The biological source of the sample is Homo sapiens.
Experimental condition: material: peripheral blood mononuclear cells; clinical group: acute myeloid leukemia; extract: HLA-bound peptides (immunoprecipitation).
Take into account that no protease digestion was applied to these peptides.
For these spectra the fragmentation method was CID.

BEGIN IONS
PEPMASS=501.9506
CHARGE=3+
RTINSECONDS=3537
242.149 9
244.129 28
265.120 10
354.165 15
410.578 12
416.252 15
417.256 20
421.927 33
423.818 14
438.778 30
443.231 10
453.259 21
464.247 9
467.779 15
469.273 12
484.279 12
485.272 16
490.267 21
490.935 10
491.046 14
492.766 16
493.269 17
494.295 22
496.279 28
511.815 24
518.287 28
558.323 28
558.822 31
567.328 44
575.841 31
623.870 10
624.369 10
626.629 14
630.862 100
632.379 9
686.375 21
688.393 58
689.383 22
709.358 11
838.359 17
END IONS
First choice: (pyro)-QELQARLGRPKPQ - 0.99
Modified residues: cyclisation to pyroglutamate on the N-terminus
Molecular formula: C65H110N22O19
Calculated monoisotopic mass: 1502.8318 Da
Mass error: -1.2 ppm
Backbone bonds with an ion: 6 of 12
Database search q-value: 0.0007
Taxon: Homo sapiens
Measured neutral mass: 1502.830 Da
Stretches of unproven order: Q1-E2, A5-R6, L7-R9, P10-K11, P12-Q13
Peak annotations: [(242.149, "int LQ"), (244.129, "y2"), (354.165, "b3"), (421.927, "y11^3+"), (467.779, "y8-NH3^2+"), (469.273, "y4"), (496.279, "prec-NH3^3+"), (511.815, "y9^2+"), (518.287, "b9^2+"), (567.328, "y10-NH3^2+"), (575.841, "y10^2+"), (623.870, "y11-NH3^2+"), (624.369, "y11-NH3^2+ 13C"), (630.862, "b11^2+"), (632.379, "y11^2+"), (688.393, "y12-NH3^2+"), (709.358, "b6")]